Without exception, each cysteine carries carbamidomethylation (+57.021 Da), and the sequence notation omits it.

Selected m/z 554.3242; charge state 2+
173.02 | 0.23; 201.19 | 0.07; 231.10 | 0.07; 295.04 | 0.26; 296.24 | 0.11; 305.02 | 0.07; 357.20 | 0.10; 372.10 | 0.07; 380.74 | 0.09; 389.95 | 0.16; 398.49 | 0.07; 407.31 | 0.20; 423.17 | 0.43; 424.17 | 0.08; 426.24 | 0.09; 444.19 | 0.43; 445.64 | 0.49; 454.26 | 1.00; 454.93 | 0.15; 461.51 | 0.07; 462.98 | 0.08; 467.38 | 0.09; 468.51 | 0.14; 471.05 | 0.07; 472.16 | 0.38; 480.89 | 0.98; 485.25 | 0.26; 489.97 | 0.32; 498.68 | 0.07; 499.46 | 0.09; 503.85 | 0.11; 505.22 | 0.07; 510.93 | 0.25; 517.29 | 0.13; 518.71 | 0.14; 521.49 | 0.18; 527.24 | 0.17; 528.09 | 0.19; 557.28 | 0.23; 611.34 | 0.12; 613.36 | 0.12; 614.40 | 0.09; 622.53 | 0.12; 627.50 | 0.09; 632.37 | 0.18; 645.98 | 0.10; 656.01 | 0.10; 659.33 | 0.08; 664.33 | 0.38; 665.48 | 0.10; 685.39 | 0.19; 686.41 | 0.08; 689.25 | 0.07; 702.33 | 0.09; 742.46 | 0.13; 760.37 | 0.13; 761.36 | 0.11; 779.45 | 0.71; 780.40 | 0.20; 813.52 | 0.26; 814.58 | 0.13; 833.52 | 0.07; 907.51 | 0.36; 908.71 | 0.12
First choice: SLKDLKKFE [99%]
PTMs: none
Formula: C51H86N12O15
Monoisotopic mass: 1106.6336 Da
Error: +0.3 ppm
Taxon: Schizosaccharomyces pombe
Precursor neutral mass: 1106.634 Da
Assigned peaks: 173.02 is a2 | 201.19 is b2 | 295.04 is y2 | 423.17 is y3 | 424.17 is y3 iso1 | 426.24 is b4-18 | 444.19 is b4 | 454.26 is y7^2 | 480.89 is b8^2 | 510.93 is y8^2 | 557.28 is b5 | 664.33 is y5 | 665.48 is y5 iso1 | 685.39 is b6 | 686.41 is b6 iso1 | 779.45 is y6 | 780.40 is y6 iso1 | 813.52 is b7 | 814.58 is b7 iso1 | 907.51 is y7

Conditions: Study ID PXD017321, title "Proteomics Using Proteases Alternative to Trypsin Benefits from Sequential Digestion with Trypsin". Sample source (organism): Schizosaccharomyces pombe OY26. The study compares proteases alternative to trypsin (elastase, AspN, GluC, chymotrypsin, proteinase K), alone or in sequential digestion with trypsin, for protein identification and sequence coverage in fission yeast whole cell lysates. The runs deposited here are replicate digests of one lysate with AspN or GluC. Experimental condition: strain: oy26; material: whole cell lysate; extract: in-gel digest with GluC. The digestion used Glu-C. Setup: LTQ Orbitrap Elite, CID. Expect fragment mass errors of up to 0.5 m/z.